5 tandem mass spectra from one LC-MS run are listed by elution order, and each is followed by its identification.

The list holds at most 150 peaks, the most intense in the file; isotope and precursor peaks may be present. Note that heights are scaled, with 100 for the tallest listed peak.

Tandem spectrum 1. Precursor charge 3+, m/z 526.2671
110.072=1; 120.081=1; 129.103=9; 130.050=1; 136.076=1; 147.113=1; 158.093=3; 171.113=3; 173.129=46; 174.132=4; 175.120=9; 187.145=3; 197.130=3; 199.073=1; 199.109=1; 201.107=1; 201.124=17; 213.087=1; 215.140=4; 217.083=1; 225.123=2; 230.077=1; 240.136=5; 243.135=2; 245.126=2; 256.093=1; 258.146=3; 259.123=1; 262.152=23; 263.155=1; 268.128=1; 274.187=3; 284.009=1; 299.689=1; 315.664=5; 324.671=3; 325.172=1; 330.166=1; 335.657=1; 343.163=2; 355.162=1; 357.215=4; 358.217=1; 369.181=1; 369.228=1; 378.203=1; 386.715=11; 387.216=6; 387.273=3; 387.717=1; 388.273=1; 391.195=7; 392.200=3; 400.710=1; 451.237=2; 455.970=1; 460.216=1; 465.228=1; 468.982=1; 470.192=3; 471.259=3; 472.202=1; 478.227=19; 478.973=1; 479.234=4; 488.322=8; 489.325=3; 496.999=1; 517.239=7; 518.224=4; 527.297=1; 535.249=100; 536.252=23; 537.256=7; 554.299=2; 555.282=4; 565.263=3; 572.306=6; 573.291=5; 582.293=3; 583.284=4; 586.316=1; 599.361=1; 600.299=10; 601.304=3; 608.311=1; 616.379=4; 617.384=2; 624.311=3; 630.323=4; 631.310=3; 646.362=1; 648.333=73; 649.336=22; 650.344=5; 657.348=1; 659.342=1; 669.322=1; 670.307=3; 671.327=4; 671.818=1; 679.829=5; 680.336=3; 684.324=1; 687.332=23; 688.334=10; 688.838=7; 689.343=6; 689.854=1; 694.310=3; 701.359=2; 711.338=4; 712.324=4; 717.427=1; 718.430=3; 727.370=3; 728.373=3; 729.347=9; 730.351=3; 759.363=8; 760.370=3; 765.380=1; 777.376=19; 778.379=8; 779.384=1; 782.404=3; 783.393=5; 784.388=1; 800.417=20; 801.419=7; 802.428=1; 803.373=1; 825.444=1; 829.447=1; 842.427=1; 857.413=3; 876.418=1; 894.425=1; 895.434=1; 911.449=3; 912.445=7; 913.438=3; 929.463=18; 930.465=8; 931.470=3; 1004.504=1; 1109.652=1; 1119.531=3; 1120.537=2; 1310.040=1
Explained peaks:
175.120,y1
262.152,y2
391.195,y3
478.227,y4
535.249,y5
268.128,y5^2
648.333,y6
324.671,y6^2
777.376,y7
1004.504,y9
1119.531,y10
624.311,y11^2
201.124,b2
330.166,b3
573.291,b5
687.332,b6
800.417,b7
400.710,b7^2
929.463,b8
158.093,y1-NH3
245.126,y2-NH3
460.216,y4-H2O
517.239,y5-H2O
518.224,y5-NH3
259.123,y5-H2O^2
630.323,y6-H2O
631.310,y6-NH3
315.664,y6-H2O^2
759.363,y7-H2O
679.829,y12-H2O^2
555.282,b5-H2O
669.322,b6-H2O
670.307,b6-NH3
335.657,b6-NH3^2
782.404,b7-H2O
783.393,b7-NH3
911.449,b8-H2O
173.129,a2
659.342,a6
171.113,internal-LG
199.073,internal-SE-H2O
215.140,internal-LE-CO
217.083,internal-SE
225.123,internal-LE-H2O
230.077,internal-DN
240.136,internal-EK-H2O
243.135,internal-LE
258.146,internal-EK
343.163,internal-DNL
471.259,internal-KDNL
472.202,internal-DNLE
174.132,a2 M+1
263.155,y2 M+1
325.172,y6^2 M+1
392.200,y3 M+1
479.234,y4 M+1
536.252,y5 M+1
537.256,y5 M+2
649.336,y6 M+1
650.344,y6 M+2
680.336,y12-H2O^2 M+1
688.334,b6 M+1
689.343,b6 M+2
760.370,y7-H2O M+1
778.379,y7 M+1
779.384,y7 M+2
801.419,b7 M+1
802.428,b7 M+2
930.465,b8 M+1
931.470,b8 M+2
1120.537,y10 M+1
Best hit: SLEKDNLELGSESR
Certainty: 0.99

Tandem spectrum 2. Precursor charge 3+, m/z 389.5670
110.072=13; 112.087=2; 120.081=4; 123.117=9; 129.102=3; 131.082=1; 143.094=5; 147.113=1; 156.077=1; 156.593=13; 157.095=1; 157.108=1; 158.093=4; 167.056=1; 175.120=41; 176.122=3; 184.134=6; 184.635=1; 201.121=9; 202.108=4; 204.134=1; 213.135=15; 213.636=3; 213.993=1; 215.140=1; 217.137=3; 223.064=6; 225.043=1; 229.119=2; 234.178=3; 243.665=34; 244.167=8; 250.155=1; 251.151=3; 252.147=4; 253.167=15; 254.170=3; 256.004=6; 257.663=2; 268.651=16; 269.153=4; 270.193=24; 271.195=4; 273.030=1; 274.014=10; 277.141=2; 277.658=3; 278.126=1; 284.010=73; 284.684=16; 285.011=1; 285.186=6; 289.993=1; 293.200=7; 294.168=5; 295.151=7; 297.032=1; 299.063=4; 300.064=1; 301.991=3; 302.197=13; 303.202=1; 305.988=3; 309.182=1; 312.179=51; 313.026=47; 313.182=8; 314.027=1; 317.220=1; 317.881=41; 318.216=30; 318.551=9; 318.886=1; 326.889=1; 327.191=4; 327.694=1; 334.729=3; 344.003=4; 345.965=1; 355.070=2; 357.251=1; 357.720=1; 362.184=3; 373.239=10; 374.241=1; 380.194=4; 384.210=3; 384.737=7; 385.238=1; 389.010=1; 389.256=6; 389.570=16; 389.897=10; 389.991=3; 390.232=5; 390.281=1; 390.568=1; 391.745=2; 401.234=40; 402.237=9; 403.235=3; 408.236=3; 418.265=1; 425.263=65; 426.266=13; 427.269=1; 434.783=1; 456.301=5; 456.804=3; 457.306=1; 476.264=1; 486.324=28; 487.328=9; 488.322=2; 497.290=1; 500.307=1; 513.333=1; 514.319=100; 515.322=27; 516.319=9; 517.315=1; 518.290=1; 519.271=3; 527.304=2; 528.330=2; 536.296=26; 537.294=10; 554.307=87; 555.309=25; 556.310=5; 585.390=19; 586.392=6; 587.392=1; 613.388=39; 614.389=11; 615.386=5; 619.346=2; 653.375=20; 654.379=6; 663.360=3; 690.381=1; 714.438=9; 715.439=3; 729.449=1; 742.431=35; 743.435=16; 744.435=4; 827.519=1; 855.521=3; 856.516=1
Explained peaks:
175.120,y1
312.179,y2
156.593,y2^2
425.263,y3
213.135,y3^2
554.307,y4
277.658,y4^2
653.375,y5
327.191,y5^2
527.304,y8^2
270.193,b2
401.234,b3
201.121,b3^2
514.319,b4
257.663,b4^2
613.388,b5
742.431,b6
855.521,b7
157.108,y1-H2O
158.093,y1-NH3
294.168,y2-H2O
295.151,y2-NH3
408.236,y3-NH3
536.296,y4-H2O
268.651,y4-H2O^2
253.167,b2-NH3
384.210,b3-NH3
497.290,b4-NH3
373.239,a3
486.324,a4
585.390,a5
714.438,a6
827.519,a7
389.570,p^3
229.119,internal-VE
251.151,internal-LH
362.184,internal-ELH-H2O
380.194,internal-ELH
500.307,internal-RMIV
110.072,immonium H
112.087,immonium R-NH3
157.095,y2^2 M+1
176.122,y1 M+1
213.636,y3^2 M+1
254.170,b2-NH3 M+1
269.153,y4-H2O^2 M+1
271.195,b2 M+1
313.182,y2 M+1
327.694,y5^2 M+1
374.241,a3 M+1
402.237,b3 M+1
426.266,y3 M+1
427.269,y3 M+2
487.328,a4 M+1
515.322,b4 M+1
537.294,y4-H2O M+1
555.309,y4 M+1
556.310,y4 M+2
586.392,a5 M+1
587.392,a5 M+2
614.389,b5 M+1
654.379,y5 M+1
715.439,a6 M+1
743.435,b6 M+1
744.435,b6 M+2
Best hit: LRMIVELHR
Certainty: 0.99

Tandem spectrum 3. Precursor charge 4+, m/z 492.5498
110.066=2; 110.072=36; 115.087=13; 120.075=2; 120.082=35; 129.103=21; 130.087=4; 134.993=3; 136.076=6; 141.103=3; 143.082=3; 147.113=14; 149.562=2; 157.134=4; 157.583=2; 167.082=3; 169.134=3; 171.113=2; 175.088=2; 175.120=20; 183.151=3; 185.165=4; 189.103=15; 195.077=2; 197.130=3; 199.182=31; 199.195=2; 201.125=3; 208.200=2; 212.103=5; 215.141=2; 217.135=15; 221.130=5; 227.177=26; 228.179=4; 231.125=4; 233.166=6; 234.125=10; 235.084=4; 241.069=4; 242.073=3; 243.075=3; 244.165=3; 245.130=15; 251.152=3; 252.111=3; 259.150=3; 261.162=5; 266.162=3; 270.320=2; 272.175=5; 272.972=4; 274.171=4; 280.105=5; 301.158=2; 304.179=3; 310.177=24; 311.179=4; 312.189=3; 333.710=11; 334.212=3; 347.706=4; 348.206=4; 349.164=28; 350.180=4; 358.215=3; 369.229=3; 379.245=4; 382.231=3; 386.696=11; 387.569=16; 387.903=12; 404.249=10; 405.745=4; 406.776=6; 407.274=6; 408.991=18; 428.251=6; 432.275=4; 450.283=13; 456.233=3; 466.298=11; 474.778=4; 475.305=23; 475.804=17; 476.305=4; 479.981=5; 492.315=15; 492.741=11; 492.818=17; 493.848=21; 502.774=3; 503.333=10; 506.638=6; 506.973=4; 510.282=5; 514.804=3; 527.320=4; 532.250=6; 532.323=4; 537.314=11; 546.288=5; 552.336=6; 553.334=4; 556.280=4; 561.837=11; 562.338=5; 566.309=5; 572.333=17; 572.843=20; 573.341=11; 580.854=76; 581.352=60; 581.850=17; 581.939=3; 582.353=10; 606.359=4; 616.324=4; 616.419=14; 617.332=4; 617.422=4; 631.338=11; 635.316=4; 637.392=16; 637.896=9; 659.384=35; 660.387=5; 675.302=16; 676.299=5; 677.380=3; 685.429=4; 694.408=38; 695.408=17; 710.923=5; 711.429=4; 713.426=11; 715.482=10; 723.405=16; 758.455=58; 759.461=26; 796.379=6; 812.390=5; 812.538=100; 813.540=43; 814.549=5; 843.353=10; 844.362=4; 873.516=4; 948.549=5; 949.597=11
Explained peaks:
175.120,y1
503.333,y4
616.419,y5
715.482,y6
812.538,y7
406.776,y7^2
949.597,y8
475.305,y8^2
532.323,y9^2
580.854,y10^2
387.569,y10^3
637.392,y11^2
710.923,y12^2
506.638,y13^3
266.162,b2
379.245,b3
450.283,b4
274.171,b5^2
694.408,b6
347.706,b6^2
404.249,b7^2
466.298,y8-H2O^2
572.333,y10-NH3^2
432.275,b4-H2O
217.135,b4-NH3^2
677.380,b6-NH3
169.134,internal-PV-CO
197.130,internal-PV
201.125,internal-IS
212.103,internal-PN
233.166,internal-FL-CO
245.130,internal-PF
251.152,internal-HL
252.111,internal-NH
261.162,internal-FL
349.164,internal-PNH
358.215,internal-PFL
110.072,immonium H
120.082,immonium F
348.206,b6^2 M+1
387.903,y10^3 M+1
407.274,y7^2 M+1
475.804,y8^2 M+1
476.305,y8^2 M+2
506.973,y13^3 M+1
581.352,y10^2 M+1
581.850,y10^2 M+2
582.353,y10^2 M+3
617.422,y5 M+1
637.896,y11^2 M+1
695.408,b6 M+1
711.429,y12^2 M+1
813.540,y7 M+1
814.549,y7 M+2
Best hit: KHLAPFLPNHPVISLKR
Certainty: 0.99

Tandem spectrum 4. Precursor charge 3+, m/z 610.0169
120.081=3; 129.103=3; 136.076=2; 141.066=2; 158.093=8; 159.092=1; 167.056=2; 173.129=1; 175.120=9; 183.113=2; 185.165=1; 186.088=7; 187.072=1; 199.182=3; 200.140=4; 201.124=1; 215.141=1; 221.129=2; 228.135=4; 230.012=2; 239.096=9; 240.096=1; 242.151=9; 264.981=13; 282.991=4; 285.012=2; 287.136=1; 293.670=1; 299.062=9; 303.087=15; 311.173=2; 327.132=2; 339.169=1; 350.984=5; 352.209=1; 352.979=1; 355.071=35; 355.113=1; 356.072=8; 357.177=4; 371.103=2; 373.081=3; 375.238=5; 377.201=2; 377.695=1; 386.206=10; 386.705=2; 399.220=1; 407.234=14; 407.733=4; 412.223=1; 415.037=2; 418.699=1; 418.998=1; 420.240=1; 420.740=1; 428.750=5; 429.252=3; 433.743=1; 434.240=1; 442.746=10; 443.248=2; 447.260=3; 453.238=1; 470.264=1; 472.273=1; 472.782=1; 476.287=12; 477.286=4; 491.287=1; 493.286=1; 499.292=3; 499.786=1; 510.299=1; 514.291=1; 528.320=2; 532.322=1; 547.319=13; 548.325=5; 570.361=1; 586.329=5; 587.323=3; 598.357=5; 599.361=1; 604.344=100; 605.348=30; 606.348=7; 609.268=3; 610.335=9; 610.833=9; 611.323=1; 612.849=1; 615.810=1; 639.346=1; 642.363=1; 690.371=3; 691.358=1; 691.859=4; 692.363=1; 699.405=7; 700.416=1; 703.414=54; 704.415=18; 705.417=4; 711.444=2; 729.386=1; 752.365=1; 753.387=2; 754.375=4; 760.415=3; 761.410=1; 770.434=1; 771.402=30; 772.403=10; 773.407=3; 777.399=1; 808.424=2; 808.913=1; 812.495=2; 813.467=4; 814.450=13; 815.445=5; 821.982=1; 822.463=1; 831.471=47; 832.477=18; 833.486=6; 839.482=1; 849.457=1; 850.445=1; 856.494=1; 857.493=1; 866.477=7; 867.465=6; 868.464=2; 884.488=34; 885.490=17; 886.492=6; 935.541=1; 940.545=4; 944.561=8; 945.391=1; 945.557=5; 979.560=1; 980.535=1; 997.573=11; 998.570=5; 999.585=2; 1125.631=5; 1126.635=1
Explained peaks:
175.120,y1
375.238,y3
476.287,y4
547.319,y5
604.344,y6
703.414,y7
352.209,y7^2
831.471,y8
944.561,y9
472.782,y9^2
821.982,y15^2
548.325,y15^3
186.088,b2
287.136,b3
528.320,b5
642.363,b6
771.402,b7
386.206,b7^2
884.488,b8
442.746,b8^2
997.573,b9
499.292,b9^2
1125.631,b10
612.849,b11^2
586.329,y6-H2O
587.323,y6-NH3
293.670,y6-H2O^2
813.467,y8-H2O
814.450,y8-NH3
407.234,y8-H2O^2
510.299,b5-H2O
753.387,b7-H2O
754.375,b7-NH3
377.201,b7-H2O^2
377.695,b7-NH3^2
866.477,b8-H2O
867.465,b8-NH3
433.743,b8-H2O^2
979.560,b9-H2O
980.535,b9-NH3
158.093,a2
856.494,a8
173.129,internal-TV-CO
183.113,internal-TV-H2O
200.140,internal-LN-CO
201.124,internal-TV
228.135,internal-LN
242.151,internal-IQ
339.169,internal-LNE-H2O
357.177,internal-LNE
470.264,internal-LNEL
386.705,b7^2 M+1
407.733,y8-H2O^2 M+1
443.248,b8^2 M+1
477.286,y4 M+1
605.348,y6 M+1
606.348,y6 M+2
704.415,y7 M+1
705.417,y7 M+2
772.403,b7 M+1
773.407,b7 M+2
832.477,y8 M+1
833.486,y8 M+2
857.493,a8 M+1
868.464,b8-NH3 M+1
885.490,b8 M+1
886.492,b8 M+2
945.557,y9 M+1
998.570,b9 M+1
1126.635,b10 M+1
Best hit: NATKLNELIQVGATTVR
Certainty: 0.99

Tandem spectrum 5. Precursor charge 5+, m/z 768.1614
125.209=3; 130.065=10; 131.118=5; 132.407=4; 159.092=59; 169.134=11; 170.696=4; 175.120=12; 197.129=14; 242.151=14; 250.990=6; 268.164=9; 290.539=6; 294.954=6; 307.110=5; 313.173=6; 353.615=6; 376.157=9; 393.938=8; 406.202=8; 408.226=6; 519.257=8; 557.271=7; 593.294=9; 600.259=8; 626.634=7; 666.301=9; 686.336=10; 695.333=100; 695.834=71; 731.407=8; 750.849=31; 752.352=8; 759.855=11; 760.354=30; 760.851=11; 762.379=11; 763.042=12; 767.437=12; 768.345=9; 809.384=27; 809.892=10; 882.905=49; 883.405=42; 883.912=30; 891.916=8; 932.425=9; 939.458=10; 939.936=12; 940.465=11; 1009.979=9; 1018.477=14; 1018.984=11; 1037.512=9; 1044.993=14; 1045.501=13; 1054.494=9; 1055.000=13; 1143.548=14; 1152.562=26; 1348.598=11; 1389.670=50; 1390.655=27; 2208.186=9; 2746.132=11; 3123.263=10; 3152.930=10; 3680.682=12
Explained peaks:
175.120,y1
731.407,y6
1389.670,y12
695.333,y12^2
759.855,y13^2
809.384,y14^2
882.905,y15^2
939.458,y16^2
626.634,y16^3
1018.477,y18^2
242.151,b2
932.425,b8
1348.598,b12
686.336,y12-H2O^2
750.849,y13-H2O^2
1009.979,y18-NH3^2
1044.993,y19-H2O^2
1143.548,y21-NH3^2
666.301,b12-NH3^2
169.134,internal-PV-CO
197.129,internal-PV
268.164,internal-PVA
376.157,internal-M(ox)VE
159.092,immonium W
695.834,y12^2 M+1
809.892,y14^2 M+1
883.405,y15^2 M+1
883.912,y15^2 M+2
1018.984,y18^2 M+1
1045.501,y19-H2O^2 M+1
Best hit: LQDYGFHAPTMSWPVAGTLM(ox)VEPTESEDKAELDR
Certainty: 0.90

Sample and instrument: The sample under study is from Homo sapiens. The proteins had been digested by trypsin. Dissociation method: HCD.